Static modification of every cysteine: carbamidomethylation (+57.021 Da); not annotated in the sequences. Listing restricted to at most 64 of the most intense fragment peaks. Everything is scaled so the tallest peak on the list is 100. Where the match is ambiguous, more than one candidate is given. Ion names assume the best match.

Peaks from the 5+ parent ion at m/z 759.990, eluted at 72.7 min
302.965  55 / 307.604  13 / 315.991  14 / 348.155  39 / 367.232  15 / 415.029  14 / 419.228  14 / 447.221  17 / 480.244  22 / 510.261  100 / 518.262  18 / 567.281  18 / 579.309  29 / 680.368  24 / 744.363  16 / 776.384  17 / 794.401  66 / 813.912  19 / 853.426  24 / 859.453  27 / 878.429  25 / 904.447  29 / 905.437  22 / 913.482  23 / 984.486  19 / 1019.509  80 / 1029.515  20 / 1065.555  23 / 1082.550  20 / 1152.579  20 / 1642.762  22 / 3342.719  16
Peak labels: y4 480.244, y5 +V 579.309, y6 +T 680.368, y7 +N 794.401, y9 +PQ 1019.509, y9²⁺ 510.261, y10²⁺ +N 567.281, y7-H2O 776.384, y8-H2O 904.447, y8-NH3 905.437, PSY internal 348.155, VAFT internal 419.228, PSYV internal 447.221, PSYVA internal 518.262
Sequences that fit: {"TTPSYVAFTDTERLIGDAAKNQVALNPQNTVFDAK": "60%"}
Neutral mass: 3794.914 Da

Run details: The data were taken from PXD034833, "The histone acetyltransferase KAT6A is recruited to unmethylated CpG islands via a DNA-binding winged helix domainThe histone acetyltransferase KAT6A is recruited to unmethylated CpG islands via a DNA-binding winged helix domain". Sampled organism(s): Homo sapiens. Affinity purification–mass spectrometry to identify interaction partners of the histone acetyltransferase KAT6A. FLAG-HA-tagged wild-type KAT6A, a winged helix WH1 KQ-AA DNA-binding mutant and a FLAG-HA-GFP control were stably expressed in HEK293 cells and immunoprecipitated, in biological triplicates. Sample details: strain: HEK293; material: cells; extract: FLAG immunoprecipitation. The peptides result from digestion with trypsin. These are HCD spectra acquired on Q Exactive HF.